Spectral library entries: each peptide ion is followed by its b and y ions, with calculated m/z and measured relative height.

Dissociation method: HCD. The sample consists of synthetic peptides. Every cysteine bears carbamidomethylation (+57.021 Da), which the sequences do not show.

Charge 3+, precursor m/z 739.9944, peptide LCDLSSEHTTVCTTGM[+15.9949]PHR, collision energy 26
> 175.12 Th / 5 (y1)
> 274.12 Th / 38 (b2)
> 389.15 Th / 27 (b3)
> 409.23 Th / 11 (y3)
> 488.21 Th / 11 (y8++)
> 502.23 Th / 8 (b4)
> 556.27 Th / 3 (y4)
> 572.75 Th / 5 (b10++)
> 613.29 Th / 19 (y5)
> 622.28 Th / 5 (b11++)
> 702.30 Th / 27 (b12++)
> 707.32 Th / 8 (y12++)
> 714.34 Th / 11 (y6)
> 771.84 Th / 3 (y13++)
> 815.38 Th / 24 (y7)
> 858.88 Th / 41 (y15++)
> 915.42 Th / 24 (y16++)
> 972.93 Th / 100 (y17++)
> 975.41 Th / 16 (y8)
> 1022.43 Th / 3 (b18++)
> 1052.95 Th / 22 (y18++)
> 1074.48 Th / 3 (y9)
> 1243.56 Th / 5 (b11)

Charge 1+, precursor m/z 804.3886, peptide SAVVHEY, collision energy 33
> 159.08 Th / 8 (b2)
> 258.14 Th / 43 (b3)
> 311.12 Th / 3 (y2)
> 357.21 Th / 11 (b4)
> 448.18 Th / 100 (y3)
> 494.27 Th / 45 (b5)
> 547.25 Th / 17 (y4)
> 623.31 Th / 36 (b6)
> 646.32 Th / 4 (y5)

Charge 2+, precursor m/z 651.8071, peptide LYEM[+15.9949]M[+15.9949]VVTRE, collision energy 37
> 148.06 Th / 6 (y1)
> 277.15 Th / 42 (b2)
> 304.16 Th / 23 (y2)
> 375.69 Th / 5 (y6++)
> 405.21 Th / 72 (y3)
> 406.20 Th / 16 (b3)
> 449.21 Th / 10 (y7++)
> 504.28 Th / 100 (y4)
> 553.23 Th / 3 (b4)
> 595.27 Th / 2 (y9++)
> 603.35 Th / 58 (y5)
> 750.38 Th / 27 (y6)
> 897.42 Th / 12 (y7)
> 1026.46 Th / 12 (y8)
> 1189.52 Th / 2 (y9)